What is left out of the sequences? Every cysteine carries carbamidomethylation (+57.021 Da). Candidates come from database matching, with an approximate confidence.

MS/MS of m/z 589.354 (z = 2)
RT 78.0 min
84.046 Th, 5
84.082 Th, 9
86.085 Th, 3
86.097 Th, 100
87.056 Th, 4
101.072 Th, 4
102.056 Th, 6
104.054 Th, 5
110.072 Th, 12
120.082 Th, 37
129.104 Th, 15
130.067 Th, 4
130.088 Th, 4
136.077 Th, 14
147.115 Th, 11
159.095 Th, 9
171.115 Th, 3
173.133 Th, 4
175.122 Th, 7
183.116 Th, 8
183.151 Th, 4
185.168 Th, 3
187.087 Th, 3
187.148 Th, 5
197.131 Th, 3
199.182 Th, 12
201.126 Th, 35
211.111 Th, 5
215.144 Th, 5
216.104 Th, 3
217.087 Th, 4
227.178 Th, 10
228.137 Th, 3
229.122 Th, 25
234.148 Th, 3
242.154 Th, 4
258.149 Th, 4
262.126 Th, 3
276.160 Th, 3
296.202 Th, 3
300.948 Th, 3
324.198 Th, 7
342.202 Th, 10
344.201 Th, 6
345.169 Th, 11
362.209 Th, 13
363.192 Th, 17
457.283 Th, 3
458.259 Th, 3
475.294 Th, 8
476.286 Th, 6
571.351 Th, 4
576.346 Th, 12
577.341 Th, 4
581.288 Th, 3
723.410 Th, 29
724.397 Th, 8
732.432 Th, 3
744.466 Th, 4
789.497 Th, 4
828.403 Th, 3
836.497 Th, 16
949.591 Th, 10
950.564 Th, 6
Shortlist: {"EVLLFTIQSK": "99%"}
Modifications: none
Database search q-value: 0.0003
Termini: one end was not made by the enzyme
Residues whose order the peaks leave open: E1-V2
Peak identities:
* 84.046 = imm E-H2O
* 84.082 = imm K-NH3
* 86.097 = imm L/I
* 101.072 = imm Q
* 102.056 = a1
* 120.082 = imm F
* 129.104 = y1-H2O
* 130.088 = y1-NH3
* 147.115 = y1
* 187.148 = TI-CO internal
* 197.131 = TI-H2O internal
* 199.182 = LL-CO internal
* 201.126 = a2
* 211.111 = b2-H2O
* 215.144 = TI internal
* 227.178 = LL internal
* 229.122 = b2
* 234.148 = y2
* 242.154 = IQ internal
* 324.198 = b3-H2O
* 342.202 = b3
* 344.201 = y3-H2O
* 362.209 = y3
* 457.283 = y4-H2O
* 475.294 = y4
* 576.346 = y5
* 723.410 = y6
* 836.497 = y7
* 949.591 = y8

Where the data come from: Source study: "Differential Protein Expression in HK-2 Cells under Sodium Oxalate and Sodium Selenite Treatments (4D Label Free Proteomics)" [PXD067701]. Derived from Homo sapiens. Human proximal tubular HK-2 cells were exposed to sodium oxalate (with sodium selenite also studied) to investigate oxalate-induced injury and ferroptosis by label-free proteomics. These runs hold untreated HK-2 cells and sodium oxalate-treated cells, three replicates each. Experimental condition: strain: HK-2; material: cells; treatment: sodium oxalate. The proteins underwent trypsin digestion. Instrument = Q Exactive; fragmentation = HCD.